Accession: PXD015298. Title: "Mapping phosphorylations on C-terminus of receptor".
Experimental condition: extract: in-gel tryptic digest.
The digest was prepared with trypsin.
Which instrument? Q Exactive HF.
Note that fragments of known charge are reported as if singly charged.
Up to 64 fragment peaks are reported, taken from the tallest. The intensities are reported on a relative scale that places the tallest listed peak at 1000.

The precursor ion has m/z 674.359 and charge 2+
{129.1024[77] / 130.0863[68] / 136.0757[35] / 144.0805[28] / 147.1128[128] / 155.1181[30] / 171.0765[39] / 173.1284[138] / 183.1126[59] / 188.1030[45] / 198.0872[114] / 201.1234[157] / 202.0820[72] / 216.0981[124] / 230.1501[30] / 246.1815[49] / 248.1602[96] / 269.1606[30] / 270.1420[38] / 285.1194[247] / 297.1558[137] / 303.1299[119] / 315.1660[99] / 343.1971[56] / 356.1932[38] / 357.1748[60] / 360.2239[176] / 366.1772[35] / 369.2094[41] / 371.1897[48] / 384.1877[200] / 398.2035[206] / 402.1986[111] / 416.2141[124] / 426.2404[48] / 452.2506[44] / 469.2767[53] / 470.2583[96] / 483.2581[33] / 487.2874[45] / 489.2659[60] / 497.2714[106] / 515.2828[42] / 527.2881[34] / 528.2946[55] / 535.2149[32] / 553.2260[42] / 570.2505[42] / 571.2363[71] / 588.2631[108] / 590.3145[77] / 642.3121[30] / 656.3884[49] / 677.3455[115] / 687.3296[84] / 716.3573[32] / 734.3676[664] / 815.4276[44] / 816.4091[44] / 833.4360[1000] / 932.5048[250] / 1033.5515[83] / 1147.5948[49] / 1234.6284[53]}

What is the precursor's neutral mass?
1346.703 Da, obtained as 2 × (m/z − 1.00728).

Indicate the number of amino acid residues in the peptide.
13 residues long.

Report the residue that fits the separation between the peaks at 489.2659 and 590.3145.
Measured gap 101.0486 versus residue mass 101.0477: a match to threonine (T).

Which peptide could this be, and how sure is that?
ISNTVVGSTENVK
Assignment confidence: secure, 99%

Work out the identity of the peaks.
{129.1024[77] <y1-H2O> / 130.0863[68] <y1-NH3> / 136.0757[35] <?> / 144.0805[28] <?> / 147.1128[128] <y1> / 155.1181[30] <?> / 171.0765[39] <?> / 173.1284[138] <a2> / 183.1126[59] <b2-H2O> / 188.1030[45] <NT-CO internal> / 198.0872[114] <NT-H2O internal> / 201.1234[157] <b2> / 202.0820[72] <SN internal> / 216.0981[124] <NT internal> / 230.1501[30] <?> / 246.1815[49] <y2> / 248.1602[96] <?> / 269.1606[30] <?> / 270.1420[38] <?> / 285.1194[247] <SNT-H2O internal> / 297.1558[137] <b3-H2O> / 303.1299[119] <SNT internal> / 315.1660[99] <b3> / 343.1971[56] <y3-NH3> / 356.1932[38] <?> / 357.1748[60] <?> / 360.2239[176] <y3> / 366.1772[35] <?> / 369.2094[41] <?> / 371.1897[48] <?> / 384.1877[200] <?> / 398.2035[206] <b4-H2O> / 402.1986[111] <SNTV internal> / 416.2141[124] <b4> / 426.2404[48] <?> / 452.2506[44] <?> / 469.2767[53] <?> / 470.2583[96] <?> / 483.2581[33] <?> / 487.2874[45] <a5> / 489.2659[60] <y4> / 497.2714[106] <b5-H2O> / 515.2828[42] <b5> / 527.2881[34] <?> / 528.2946[55] <?> / 535.2149[32] <?> / 553.2260[42] <?> / 570.2505[42] <?> / 571.2363[71] <?> / 588.2631[108] <?> / 590.3145[77] <y5> / 642.3121[30] <?> / 656.3884[49] <?> / 677.3455[115] <y6> / 687.3296[84] <?> / 716.3573[32] <y7-H2O> / 734.3676[664] <y7> / 815.4276[44] <y8-H2O> / 816.4091[44] <y8-NH3> / 833.4360[1000] <y8> / 932.5048[250] <y9> / 1033.5515[83] <y10> / 1147.5948[49] <y11> / 1234.6284[53] <y12>}

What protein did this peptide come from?
Syntaxin-18 (SFRICE_002473, A0A2H1VLK1), residues 278 to 290; number of other genes with the same peptide: 1.

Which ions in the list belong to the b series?
b2, b3, b4 and b5.